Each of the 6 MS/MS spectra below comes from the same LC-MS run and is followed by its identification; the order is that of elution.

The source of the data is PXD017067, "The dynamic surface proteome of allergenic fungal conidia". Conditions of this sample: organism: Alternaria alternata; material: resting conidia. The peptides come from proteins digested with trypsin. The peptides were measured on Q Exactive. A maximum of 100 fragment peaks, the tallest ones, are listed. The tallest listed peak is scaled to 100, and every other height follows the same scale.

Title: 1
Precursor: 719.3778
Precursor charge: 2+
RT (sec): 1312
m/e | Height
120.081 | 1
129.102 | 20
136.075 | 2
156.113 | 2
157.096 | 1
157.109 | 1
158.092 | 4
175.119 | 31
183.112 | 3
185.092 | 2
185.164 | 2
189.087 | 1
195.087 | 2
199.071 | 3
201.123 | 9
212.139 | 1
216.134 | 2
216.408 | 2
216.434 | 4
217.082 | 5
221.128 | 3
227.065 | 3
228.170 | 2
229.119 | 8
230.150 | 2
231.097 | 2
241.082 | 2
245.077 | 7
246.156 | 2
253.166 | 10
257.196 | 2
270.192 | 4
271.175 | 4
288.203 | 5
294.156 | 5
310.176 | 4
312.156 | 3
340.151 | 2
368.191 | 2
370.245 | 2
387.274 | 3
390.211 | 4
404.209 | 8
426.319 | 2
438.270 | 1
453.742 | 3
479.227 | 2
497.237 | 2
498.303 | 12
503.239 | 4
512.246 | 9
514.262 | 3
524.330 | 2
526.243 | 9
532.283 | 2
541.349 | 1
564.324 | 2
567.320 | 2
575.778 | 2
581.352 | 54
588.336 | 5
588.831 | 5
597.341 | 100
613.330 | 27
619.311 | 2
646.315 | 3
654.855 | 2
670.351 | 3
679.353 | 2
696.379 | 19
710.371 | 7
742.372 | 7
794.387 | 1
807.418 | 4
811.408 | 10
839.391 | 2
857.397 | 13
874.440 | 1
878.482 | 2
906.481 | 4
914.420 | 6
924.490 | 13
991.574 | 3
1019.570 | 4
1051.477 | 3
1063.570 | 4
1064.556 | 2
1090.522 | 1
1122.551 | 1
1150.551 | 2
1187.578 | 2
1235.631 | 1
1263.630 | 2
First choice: EDIRIDDGHVLR - 99%
Peak annotations:
- 175.119: y1
- 288.203: y2
- 387.274: y3
- 524.330: y4
- 581.352: y5
- 696.379: y6
- 811.408: y7
- 924.490: y8
- 597.341: y10²⁺
- 654.855: y11²⁺
- 245.077: b2
- 514.262: b4
- 742.372: b6
- 857.397: b7
- 914.420: b8
- 1051.477: b9
- 526.243: b9²⁺
- 1150.551: b10
- 575.778: b10²⁺
- 1263.630: b11
- 157.109: y1-H2O
- 158.092: y1-NH3
- 270.192: y2-H2O
- 271.175: y2-NH3
- 370.245: y3-NH3
- 564.324: y5-NH3
- 679.353: y6-NH3
- 794.387: y7-NH3
- 906.481: y8-H2O
- 453.742: y8-H2O²⁺
- 1063.570: y9-NH3
- 532.283: y9-NH3²⁺
- 588.336: y10-H2O²⁺
- 588.831: y10-NH3²⁺
- 227.065: b2-H2O
- 340.151: b3-H2O
- 497.237: b4-NH3
- 839.391: b7-H2O
- 217.082: a2
- 1122.551: a10
- 1235.631: a11
- 710.371: p-H2O²⁺
- 195.087: GH internal
- 201.123: DI-CO internal
- 229.119: DI internal
- 294.156: GHV internal
- 498.303: DIRI internal

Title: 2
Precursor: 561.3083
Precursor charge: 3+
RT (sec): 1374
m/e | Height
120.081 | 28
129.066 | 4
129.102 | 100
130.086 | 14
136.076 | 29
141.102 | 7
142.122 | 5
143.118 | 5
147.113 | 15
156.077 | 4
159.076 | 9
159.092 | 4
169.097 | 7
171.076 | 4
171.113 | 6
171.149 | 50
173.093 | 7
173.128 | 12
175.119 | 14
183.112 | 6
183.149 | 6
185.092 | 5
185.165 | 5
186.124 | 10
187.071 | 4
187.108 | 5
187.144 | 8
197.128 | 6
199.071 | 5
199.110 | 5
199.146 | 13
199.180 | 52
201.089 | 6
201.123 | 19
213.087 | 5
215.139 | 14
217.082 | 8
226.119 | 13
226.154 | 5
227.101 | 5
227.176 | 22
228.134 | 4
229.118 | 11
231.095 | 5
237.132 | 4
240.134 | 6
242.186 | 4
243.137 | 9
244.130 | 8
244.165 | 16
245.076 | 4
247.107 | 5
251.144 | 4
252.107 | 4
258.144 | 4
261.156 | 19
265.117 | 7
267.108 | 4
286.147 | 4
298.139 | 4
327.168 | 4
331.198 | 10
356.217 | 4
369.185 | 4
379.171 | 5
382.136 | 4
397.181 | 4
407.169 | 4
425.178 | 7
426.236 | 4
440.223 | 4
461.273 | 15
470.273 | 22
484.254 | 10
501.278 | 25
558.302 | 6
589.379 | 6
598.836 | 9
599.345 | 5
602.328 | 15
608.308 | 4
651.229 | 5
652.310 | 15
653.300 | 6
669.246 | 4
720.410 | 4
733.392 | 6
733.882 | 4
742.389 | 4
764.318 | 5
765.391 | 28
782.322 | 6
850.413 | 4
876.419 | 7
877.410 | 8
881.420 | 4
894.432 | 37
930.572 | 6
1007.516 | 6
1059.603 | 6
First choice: VVESAHEDLLKSLNK - 99%
Peak annotations:
- 147.113: y1
- 261.156: y2
- 461.273: y4
- 930.572: y8
- 1059.603: y9
- 598.836: y10²⁺
- 742.389: y13²⁺
- 199.146: b2
- 129.102: y1-H2O
- 130.086: y1-NH3
- 244.130: y2-NH3
- 733.392: y13-H2O²⁺
- 733.882: y13-NH3²⁺
- 602.328: b11-H2O²⁺
- 171.149: a2

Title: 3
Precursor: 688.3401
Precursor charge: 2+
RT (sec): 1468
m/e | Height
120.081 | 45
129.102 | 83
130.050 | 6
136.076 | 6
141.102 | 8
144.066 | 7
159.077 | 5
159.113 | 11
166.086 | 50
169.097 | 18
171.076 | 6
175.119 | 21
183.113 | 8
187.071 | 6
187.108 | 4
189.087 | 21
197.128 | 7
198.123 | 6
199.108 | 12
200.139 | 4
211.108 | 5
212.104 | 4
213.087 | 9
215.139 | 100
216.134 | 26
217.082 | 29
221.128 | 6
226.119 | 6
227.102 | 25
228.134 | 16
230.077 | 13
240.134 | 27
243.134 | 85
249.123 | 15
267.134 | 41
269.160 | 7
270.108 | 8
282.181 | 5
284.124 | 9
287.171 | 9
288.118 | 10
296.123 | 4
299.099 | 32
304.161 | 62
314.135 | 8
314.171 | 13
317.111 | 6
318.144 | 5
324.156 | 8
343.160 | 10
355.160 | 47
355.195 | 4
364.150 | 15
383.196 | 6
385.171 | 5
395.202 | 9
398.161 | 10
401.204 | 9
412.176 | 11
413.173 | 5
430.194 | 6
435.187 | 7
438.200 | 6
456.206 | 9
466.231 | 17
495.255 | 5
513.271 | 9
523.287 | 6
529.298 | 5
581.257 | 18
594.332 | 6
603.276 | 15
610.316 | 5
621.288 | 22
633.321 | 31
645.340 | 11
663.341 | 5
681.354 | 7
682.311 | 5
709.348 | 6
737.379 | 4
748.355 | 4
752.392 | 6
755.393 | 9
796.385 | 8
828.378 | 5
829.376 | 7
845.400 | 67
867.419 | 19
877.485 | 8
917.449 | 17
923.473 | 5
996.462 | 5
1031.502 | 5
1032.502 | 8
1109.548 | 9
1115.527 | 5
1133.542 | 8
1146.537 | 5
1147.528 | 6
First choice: LEASKPEPAADTF - 99%
Peak annotations:
- 166.086: y1
- 267.134: y2
- 621.288: y6
- 1133.542: y11
- 243.134: b2
- 314.171: b3
- 401.204: b4
- 529.298: b5
- 755.393: b7
- 1109.548: b11
- 249.123: y2-H2O
- 364.150: y3-H2O
- 435.187: y4-H2O
- 603.276: y6-H2O
- 829.376: y8-H2O
- 1115.527: y11-H2O
- 383.196: b4-H2O
- 737.379: b7-H2O
- 215.139: a2
- 240.134: PAA internal
- 269.160: ASK-H2O internal
- 270.108: EAS-H2O internal
- 287.171: ASK internal
- 288.118: EAS internal
- 324.156: PEP internal
- 355.160: PAAD internal
- 355.195: KPE internal
- 456.206: PAADT internal
- 466.231: PEPAA internal
- 581.257: PEPAAD internal
- 120.081: imm F

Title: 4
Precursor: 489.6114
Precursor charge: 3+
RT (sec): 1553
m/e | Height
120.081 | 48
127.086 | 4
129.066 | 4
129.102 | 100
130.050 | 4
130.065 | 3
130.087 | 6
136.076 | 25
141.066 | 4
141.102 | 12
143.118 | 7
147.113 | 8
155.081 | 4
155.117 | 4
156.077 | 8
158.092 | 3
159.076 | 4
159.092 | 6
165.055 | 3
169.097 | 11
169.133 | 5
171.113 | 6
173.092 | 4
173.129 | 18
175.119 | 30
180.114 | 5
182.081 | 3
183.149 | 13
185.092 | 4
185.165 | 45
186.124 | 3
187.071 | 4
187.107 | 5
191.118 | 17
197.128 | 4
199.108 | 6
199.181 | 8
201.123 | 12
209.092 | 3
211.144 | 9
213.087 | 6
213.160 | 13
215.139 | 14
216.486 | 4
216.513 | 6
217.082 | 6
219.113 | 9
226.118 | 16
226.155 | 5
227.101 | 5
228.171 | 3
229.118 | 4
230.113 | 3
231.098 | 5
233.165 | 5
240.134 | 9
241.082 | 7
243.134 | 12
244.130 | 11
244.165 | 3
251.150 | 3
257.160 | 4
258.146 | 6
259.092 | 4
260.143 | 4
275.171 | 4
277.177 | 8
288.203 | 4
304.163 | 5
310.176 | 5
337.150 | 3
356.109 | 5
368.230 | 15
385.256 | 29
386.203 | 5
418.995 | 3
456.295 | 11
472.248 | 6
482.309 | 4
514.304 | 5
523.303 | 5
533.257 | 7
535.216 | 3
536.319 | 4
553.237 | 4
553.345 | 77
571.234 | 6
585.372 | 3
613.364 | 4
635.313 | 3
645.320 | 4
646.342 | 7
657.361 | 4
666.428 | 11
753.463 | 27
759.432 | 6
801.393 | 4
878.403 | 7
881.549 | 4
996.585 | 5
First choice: VLEEDKSLPAPIR - 99%
Peak annotations:
- 175.119: y1
- 288.203: y2
- 385.256: y3
- 456.295: y4
- 553.345: y5
- 277.177: y5²⁺
- 666.428: y6
- 753.463: y7
- 881.549: y8
- 996.585: y9
- 213.160: b2
- 801.393: b7
- 158.092: y1-NH3
- 368.230: y3-NH3
- 536.319: y5-NH3
- 185.165: a2

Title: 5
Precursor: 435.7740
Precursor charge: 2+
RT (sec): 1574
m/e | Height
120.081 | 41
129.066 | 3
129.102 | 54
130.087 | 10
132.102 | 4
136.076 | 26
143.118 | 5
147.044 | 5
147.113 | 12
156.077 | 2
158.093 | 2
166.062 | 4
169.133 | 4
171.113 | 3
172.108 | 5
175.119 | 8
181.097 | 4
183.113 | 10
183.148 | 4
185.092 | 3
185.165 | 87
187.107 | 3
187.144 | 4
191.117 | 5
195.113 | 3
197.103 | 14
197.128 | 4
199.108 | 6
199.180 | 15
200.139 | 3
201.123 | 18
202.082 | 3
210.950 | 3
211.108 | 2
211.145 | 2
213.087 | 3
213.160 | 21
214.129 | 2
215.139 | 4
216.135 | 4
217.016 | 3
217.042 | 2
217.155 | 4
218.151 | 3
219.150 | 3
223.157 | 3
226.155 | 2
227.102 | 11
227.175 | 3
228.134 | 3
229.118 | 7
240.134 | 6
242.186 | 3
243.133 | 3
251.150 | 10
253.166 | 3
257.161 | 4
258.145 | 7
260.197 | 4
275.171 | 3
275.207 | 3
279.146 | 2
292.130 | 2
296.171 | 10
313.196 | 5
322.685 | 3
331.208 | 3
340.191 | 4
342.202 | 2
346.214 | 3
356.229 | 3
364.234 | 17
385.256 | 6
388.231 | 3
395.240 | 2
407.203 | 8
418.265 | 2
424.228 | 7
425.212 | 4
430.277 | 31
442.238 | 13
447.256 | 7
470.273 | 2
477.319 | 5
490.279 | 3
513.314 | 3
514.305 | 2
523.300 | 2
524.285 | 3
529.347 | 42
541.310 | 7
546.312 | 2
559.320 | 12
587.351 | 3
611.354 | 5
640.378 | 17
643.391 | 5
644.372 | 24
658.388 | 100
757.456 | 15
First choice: LVEVGRVV - 98%
Peak annotations:
- 217.155: y2
- 430.277: y4
- 529.347: y5
- 658.388: y6
- 757.456: y7
- 213.160: b2
- 342.202: b3
- 356.229: y3-NH3
- 640.378: y6-H2O
- 185.165: a2
- 313.196: VGR internal
- 442.238: EVGR internal

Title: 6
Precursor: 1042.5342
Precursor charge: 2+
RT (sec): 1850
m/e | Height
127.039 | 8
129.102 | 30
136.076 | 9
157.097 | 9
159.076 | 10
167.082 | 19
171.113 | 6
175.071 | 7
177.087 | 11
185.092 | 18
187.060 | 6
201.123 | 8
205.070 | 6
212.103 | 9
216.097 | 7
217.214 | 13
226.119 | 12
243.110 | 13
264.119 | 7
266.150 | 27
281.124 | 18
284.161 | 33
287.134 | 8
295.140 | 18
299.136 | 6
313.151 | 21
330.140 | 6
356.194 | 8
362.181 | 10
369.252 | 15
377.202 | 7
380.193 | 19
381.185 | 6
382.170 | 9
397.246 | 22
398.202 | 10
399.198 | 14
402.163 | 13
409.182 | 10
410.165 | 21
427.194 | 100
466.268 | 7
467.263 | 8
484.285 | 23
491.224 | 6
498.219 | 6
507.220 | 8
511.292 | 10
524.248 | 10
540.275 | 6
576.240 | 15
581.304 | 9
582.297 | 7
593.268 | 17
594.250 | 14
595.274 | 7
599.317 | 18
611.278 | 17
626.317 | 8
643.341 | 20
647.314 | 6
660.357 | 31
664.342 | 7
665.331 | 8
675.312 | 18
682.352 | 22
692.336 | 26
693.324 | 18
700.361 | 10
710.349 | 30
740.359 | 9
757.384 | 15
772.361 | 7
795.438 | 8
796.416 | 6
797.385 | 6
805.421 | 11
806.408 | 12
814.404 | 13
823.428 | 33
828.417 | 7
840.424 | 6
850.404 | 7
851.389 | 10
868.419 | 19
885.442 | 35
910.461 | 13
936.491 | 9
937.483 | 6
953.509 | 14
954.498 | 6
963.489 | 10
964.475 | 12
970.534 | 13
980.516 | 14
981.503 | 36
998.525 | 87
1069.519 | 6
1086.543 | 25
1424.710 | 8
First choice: LGANKDTNAIPSQNPSVISSA - 99%
Peak annotations:
- 177.087: y2
- 264.119: y3
- 377.202: y4
- 660.357: y7
- 1086.543: y11
- 171.113: b2
- 356.194: b4
- 484.285: b5
- 599.317: b6
- 700.361: b7
- 814.404: b8
- 885.442: b9
- 998.525: b10
- 1424.710: b14
- 954.498: b19²⁺
- 159.076: y2-H2O
- 1069.519: y11-NH3
- 467.263: b5-NH3
- 581.304: b6-H2O
- 682.352: b7-H2O
- 797.385: b8-NH3
- 868.419: b9-NH3
- 980.516: b10-H2O
- 981.503: b10-NH3
- 970.534: a10
- 243.110: GAN internal
- 266.150: PSV-H2O internal
- 281.124: NPS-H2O internal
- 284.161: PSV internal
- 287.134: TNA internal
- 295.140: PSQ-H2O internal
- 299.136: NPS internal
- 313.151: PSQ internal
- 330.140: SQN internal
- 397.246: PSVI internal
- 398.202: NPSV internal
- 402.163: DTNA internal
- 427.194: PSQN internal
- 524.248: PSQNP internal
- 611.278: PSQNPS internal